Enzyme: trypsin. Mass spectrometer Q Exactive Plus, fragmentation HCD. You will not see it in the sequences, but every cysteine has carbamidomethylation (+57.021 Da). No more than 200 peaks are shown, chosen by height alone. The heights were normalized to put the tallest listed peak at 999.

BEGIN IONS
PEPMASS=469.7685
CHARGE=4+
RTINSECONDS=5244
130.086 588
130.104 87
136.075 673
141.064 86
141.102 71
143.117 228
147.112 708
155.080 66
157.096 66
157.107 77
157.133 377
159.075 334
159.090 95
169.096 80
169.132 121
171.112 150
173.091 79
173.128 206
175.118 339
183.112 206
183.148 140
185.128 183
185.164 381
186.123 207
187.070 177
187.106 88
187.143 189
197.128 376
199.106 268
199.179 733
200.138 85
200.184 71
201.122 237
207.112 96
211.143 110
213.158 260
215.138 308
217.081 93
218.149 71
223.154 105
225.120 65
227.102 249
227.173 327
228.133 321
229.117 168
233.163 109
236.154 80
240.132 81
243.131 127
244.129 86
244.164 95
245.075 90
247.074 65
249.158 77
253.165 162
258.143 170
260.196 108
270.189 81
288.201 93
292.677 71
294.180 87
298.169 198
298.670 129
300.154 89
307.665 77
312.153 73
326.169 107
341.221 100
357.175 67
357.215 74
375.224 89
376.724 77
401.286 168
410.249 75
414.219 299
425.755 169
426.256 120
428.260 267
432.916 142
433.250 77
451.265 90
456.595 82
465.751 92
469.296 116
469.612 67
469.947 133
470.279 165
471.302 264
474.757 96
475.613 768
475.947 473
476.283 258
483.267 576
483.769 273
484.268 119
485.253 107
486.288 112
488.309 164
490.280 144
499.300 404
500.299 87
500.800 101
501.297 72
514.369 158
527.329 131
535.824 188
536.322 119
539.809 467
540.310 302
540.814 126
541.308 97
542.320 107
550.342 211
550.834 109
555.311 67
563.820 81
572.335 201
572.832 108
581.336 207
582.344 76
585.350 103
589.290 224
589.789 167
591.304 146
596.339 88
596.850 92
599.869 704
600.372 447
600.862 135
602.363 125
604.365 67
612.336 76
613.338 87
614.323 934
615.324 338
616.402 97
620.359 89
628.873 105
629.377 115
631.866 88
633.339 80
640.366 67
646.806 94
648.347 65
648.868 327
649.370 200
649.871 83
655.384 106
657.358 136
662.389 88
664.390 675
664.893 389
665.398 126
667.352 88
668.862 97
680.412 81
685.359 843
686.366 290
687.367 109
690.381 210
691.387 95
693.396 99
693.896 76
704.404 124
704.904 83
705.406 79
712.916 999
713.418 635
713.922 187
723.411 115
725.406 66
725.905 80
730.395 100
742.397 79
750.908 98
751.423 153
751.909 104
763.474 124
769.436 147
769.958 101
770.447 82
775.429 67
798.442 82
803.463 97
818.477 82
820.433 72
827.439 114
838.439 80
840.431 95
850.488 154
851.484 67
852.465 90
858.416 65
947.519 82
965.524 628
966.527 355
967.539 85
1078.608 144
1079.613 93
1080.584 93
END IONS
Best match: LRASADAILN(deam)SFKLVEK
How sure: 99%
Cleavages seen: 13 of 16 | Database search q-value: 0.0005
Peak labels: y(1)-NH3 at 130.086; y(1) at 147.112; b(2)-NH3 at 253.165; y(2)-H2O at 258.143; b(2) at 270.189; internal-DAI at 300.154; b(6)++ at 307.665; y(3)-H2O at 357.215; y(3) at 375.224; b(4)-H2O at 410.249; y(7)++ at 425.755; y(7)++ isotope at 426.256; b(4) at 428.260; a(5) at 471.302; y(8)-NH3++ at 474.757; internal-SFKL at 476.283; y(8)++ at 483.267; y(8)++ isotope at 483.769; y(8)++ 2nd isotope at 484.268; y(4) at 488.309; b(5) at 499.300; b(5) isotope at 500.299; y(9)++ at 539.809; y(9)++ isotope at 540.310; y(9)++ 2nd isotope at 540.814; b(6) at 614.323; b(6) isotope at 615.324; y(5) at 616.402; y(11)++ at 631.866; b(7)-H2O at 667.352; b(7) at 685.359; b(7) isotope at 686.366; b(7) 2nd isotope at 687.367; b(14)++ at 751.423; y(6) at 763.474; a(8) at 770.447; b(8) at 798.442; y(7) at 850.488; y(7) isotope at 851.484; y(8)-H2O at 947.519; y(8) at 965.524; y(8) isotope at 966.527; y(9) at 1078.608; y(9) isotope at 1079.613